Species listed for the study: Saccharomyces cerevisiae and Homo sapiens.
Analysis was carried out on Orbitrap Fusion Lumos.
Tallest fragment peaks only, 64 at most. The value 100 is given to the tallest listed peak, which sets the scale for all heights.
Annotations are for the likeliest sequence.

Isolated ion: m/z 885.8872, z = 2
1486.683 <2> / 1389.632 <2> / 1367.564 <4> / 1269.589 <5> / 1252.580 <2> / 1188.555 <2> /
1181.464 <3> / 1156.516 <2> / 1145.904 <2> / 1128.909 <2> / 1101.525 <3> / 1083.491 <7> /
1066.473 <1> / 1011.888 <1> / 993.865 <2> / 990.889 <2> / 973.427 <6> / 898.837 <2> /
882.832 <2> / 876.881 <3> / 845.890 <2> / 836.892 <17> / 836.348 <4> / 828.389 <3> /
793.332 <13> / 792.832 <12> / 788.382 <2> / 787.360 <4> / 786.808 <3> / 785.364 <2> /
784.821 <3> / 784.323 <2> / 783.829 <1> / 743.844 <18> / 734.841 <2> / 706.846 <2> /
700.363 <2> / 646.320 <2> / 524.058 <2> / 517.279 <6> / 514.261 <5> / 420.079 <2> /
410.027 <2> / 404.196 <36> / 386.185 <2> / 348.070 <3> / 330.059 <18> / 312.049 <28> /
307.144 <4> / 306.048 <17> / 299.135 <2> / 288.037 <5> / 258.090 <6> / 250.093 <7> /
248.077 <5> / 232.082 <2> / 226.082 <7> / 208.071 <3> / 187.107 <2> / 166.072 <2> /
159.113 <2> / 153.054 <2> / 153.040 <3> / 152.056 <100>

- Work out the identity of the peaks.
  159.113: a2; 187.107: b2; 299.135: int(PSN); 307.144: y2; 386.185: y3-H2O; 404.196: y3; 514.261: int(PSNSK); 517.279: y4; 646.320: y5; 700.363: b7; 743.844: y13-H3PO4^2; 783.829: y13-H2O^2; 784.323: y13-NH3^2; 784.821: y13-NH3^2 13C; 787.360: y14-H3PO4^2; 792.832: y13^2; 793.332: y13^2 13C; 836.348: y14^2; 836.892: prec-H3PO4^2; 876.881: prec-H2O^2; 973.427: y8-H3PO4; 1101.525: y9-H3PO4; 1156.516: b11-H3PO4; 1188.555: y10-H3PO4; 1269.589: b12-H3PO4; 1367.564: b12; 1389.632: y12-H3PO4; 1486.683: y13-H3PO4

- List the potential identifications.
  VSPSNSKS[+79.9663]EEELPC[+57.0215]K, very high

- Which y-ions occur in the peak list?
  y2, y3, y4, y5, y13 and y14.